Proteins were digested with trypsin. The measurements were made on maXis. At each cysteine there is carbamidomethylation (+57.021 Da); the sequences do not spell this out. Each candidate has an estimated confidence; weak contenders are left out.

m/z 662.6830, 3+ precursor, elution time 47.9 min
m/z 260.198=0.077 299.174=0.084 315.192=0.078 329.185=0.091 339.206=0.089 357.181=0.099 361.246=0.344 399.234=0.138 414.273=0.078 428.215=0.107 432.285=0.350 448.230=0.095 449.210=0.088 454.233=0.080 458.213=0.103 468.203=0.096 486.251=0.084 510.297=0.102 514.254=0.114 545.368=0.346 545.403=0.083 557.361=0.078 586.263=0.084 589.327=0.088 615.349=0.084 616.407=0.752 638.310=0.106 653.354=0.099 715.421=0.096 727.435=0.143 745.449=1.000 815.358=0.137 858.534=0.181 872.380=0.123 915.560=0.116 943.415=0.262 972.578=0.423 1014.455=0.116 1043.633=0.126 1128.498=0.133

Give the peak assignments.
260.20 y2 +IK, 361.25 y3 +T, 432.29 y4 +A, 545.37 y5 +I, 616.41 y6 +A, 745.45 y7 +E, 858.53 y8 +L, 915.56 y9 +G, 972.58 y10 +G, 815.36 b7, 872.38 b8 +G, 943.42 b9 +A, 1014.46 b10 +A, 1128.50 b12 +GG, 414.27 y4-H2O, 727.44 y7-H2O, 299.17 int. AGGL, 357.18 int. GGLE, 468.20 int. IGHC

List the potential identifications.
1. SM[+15.9949]IGHCLGAAGGLEAIATIK	0.98

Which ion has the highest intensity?
m/z 745.449 is assigned as y7, that is, the last 7 residues (EAIATIK), charge 1+.

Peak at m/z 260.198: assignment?
m/z 260.198: y2, the last 2 residues (IK), charge 1+.

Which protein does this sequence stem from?
3-oxoacyl-[acyl-carrier-protein] synthase I, chloroplastic (KAS12, P23902), residues 385 to 404.

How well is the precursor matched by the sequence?
Calculated m/z: 662.6764; error: +9.9 ppm.